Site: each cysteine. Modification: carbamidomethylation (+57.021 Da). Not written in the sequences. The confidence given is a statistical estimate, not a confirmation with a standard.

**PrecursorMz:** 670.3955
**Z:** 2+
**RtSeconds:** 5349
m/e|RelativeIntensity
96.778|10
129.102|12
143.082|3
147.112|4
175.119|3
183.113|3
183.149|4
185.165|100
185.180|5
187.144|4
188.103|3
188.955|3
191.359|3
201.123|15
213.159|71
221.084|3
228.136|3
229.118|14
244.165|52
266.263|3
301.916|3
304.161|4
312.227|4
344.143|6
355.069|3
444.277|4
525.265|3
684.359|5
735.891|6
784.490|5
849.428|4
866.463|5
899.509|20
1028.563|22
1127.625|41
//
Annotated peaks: y1+ at 147.112, y2+ at 244.165, y4+ at 444.277, y7+ at 784.490, y8+ at 899.509, y9+ at 1028.563, y10+ at 1127.625, b2+ at 213.159, b3+ at 312.227, y1-H2O+ at 129.102, a2+ at 185.165, int. IS-H2O at 183.113, int. IS at 201.123, int. LN at 228.136, int. VE at 229.118, int. VED at 344.143
Putative IDs: {"VIVEDLNISIPK": 0.99}
Theoretical neutral mass: 1338.7759 Da | Intensity explained: 83% | Source protein: Iron(3+)-hydroxamate import ATP-binding protein FhuC (fhuC, P49938) | Location: 17-28 | Organism: Bacillus subtilis | Precursor neutral mass: 1338.776 Da | Order taken from the database: V1-I2, L6-I8, S9-I10

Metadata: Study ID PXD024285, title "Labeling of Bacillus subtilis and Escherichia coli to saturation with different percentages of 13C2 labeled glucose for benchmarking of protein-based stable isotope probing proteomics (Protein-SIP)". The study's record names Escherichia coli and Bacillus subtilis subsp. subtilis 6051-HGW. Sample details: strain: ATCC 6051; material: cells; medium: Bacillus minimal medium with glucose; treatment: glucose-2-13C labeling; dose: 0% 13C2 glucose (natural abundance). Proteins were cut into peptides with trypsin. Acquired on Q Exactive Plus with HCD.